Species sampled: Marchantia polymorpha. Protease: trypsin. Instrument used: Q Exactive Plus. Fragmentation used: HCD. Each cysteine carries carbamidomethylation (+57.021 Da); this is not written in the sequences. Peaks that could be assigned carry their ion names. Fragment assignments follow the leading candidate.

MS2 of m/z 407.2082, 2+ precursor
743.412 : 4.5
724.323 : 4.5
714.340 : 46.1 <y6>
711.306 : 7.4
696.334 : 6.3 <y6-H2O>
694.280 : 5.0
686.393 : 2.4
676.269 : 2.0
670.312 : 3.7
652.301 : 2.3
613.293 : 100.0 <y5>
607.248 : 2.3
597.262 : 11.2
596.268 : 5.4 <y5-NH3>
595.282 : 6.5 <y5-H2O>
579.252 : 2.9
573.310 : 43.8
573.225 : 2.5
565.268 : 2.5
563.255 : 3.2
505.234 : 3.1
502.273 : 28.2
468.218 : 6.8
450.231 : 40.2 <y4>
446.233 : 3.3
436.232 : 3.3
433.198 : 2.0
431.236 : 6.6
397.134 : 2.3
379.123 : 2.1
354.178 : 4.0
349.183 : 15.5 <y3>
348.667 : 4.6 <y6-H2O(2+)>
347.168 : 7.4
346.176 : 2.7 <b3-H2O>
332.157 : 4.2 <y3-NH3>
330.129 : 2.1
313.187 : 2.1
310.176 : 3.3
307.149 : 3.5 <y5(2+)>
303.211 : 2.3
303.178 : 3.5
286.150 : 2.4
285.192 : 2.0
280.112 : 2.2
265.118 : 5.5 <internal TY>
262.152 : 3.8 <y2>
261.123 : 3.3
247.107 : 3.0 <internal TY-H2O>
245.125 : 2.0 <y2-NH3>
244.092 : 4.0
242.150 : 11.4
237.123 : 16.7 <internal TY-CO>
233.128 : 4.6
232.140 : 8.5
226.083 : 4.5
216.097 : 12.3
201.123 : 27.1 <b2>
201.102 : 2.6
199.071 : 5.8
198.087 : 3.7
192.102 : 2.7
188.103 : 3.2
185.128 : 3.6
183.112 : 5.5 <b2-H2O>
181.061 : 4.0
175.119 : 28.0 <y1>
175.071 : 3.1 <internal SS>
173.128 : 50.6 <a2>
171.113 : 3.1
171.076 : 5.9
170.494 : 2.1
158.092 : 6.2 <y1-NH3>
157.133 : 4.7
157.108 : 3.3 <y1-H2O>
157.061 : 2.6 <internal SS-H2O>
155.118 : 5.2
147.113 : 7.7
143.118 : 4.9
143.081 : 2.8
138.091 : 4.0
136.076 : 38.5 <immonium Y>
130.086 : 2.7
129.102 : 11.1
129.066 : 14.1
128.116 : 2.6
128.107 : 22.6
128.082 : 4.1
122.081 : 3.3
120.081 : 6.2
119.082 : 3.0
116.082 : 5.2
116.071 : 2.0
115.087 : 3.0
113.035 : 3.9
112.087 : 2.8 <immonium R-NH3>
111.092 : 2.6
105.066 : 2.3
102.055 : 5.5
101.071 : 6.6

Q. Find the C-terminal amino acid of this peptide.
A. Arginine, symbol R.

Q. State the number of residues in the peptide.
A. The peptide has 7 residues.

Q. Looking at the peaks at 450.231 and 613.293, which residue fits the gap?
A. The residue mass of tyrosine (Y) is 163.063, which matches the gap of 163.062.

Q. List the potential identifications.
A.
1. VTYTSSR [99%]

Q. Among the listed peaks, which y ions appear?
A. y1, y2, y3, y4, y5 and y6.

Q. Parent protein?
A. D-3-phosphoglycerate dehydrogenase (AXG93_1333s1150, A0A176WQX5), residues 442 to 448.